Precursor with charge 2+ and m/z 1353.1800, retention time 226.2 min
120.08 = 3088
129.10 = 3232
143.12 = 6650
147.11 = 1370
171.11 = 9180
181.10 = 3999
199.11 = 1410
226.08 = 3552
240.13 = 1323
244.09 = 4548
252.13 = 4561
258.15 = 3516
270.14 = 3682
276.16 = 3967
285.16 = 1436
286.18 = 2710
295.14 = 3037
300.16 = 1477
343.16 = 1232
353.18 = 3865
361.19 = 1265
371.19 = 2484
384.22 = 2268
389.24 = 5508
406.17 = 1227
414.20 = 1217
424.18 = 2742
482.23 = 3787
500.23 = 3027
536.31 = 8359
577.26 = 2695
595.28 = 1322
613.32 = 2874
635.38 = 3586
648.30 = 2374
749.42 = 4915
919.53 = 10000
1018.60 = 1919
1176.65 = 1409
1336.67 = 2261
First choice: AVENPTATEIQDVC[Carbamidomethyl]SAVGLNVFLEK at M+1 - 0.90
Mods: carbamidomethylation on C14; Molecular formula: C117H190N30O41S; Calculated mass: 2703.3425 Da; Share of listed intensity explained: 82%; Protein match: Signal recognition particle 19 kDa protein (SRP19, P09132); Protein positions: 40-64; Measured neutral mass: 2704.345 Da (M+1 peak)
Ion assignments:
mz,ion
147.11,y1 +K
276.16,y2 +E
389.24,y3 +L
536.31,y4 +F
635.38,y5 +V
749.42,y6 +N
919.53,y8 +GL
1018.60,y9 +V
1176.65,y11 +SA
171.11,b2 +AV
300.16,b3 +E
414.20,b4 +N
129.10,y1-H2O
258.15,y2-H2O
143.12,a2
181.10,int. PT-H2O
199.11,int. PT
226.08,int. EN-H2O
244.09,int. EN
252.13,int. PTA-H2O
270.14,int. PTA
285.16,int. GLN
343.16,int. VEN
353.18,int. EIQ-H2O
361.19,int. NVF
371.19,int. EIQ
384.22,int. VGLN
500.23,int. PTATE
613.32,int. PTATEI
120.08,immonium F

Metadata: The material is from Homo sapiens. Conditions of this sample: material: fibroblast cells; treatment: interleukin 1-beta; extract: nuclear protein fraction; method: data-dependent LC-MS/MS, Q Exactive, label-free. Digestion protease: trypsin. Fragmentation: HCD.